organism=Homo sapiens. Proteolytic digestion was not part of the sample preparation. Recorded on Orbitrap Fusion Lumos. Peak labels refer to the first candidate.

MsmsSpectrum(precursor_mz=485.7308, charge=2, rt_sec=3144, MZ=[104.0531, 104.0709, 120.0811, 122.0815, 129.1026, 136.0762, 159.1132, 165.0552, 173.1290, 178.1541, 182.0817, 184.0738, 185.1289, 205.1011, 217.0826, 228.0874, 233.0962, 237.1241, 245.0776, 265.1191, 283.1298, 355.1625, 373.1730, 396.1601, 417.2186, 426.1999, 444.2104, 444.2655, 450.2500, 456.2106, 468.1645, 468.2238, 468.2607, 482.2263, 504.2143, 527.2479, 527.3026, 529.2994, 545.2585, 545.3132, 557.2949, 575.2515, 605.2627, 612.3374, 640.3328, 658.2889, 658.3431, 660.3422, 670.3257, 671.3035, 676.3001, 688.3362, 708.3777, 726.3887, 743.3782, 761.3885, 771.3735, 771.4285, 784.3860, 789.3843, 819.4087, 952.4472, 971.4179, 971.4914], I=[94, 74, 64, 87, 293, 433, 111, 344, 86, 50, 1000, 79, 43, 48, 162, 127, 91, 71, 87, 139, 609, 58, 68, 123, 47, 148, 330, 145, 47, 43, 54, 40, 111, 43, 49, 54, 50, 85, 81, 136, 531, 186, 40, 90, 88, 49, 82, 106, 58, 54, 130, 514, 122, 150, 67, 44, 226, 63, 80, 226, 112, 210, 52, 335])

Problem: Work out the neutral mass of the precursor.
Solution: From (m/z − 1.00728) × 2 we get 969.447 Da.

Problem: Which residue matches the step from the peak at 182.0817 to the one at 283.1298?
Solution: Gap of 101.0481 observed, consistent with residue mass 101.0477 for threonine (T).

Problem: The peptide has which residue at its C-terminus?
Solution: Tyrosine, i.e. Y.

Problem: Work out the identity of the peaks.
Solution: 182.0817: y1 +Y, 283.1298: y2 +T, 726.3887: y6, 245.0776: b2 +DE, 373.1730: b3 +K, 444.2104: b4 +A, 557.2949: b5 +I, 688.3362: b6 +M, 789.3843: b7 +T, 265.1191: y2-H2O, 396.1601: y3-H2O, 708.3777: y6-H2O, 355.1625: b3-H2O, 426.1999: b4-H2O, 670.3257: b6-H2O, 671.3035: b6-NH3, 771.3735: b7-H2O, 217.0826: a2, 529.2994: a5, 660.3422: a6, 761.3885: a7, 185.1289: internal AI, 205.1011: internal MT-CO, 233.0962: internal MT, 417.2186: internal AIMT, 444.2655: internal KAIM, 104.0531: M immonium, 136.0762: Y immonium

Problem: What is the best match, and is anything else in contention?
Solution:
1. DEKAIMTY, firm, 99%

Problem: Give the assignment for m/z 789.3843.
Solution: The peak at m/z 789.3843 is the ion b7, which here means the first 7 residues (DEKAIMT), charge 1+.

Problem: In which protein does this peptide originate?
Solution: Alpha-actinin-1 (ACTN1, P12814), residues 234 to 241 (shared; other genes: 2).

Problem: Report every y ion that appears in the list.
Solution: y1, y2 and y6.

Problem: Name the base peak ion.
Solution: Ion: y1. m/z: 182.0817. Corresponds to the last residue (Y), charge 1+.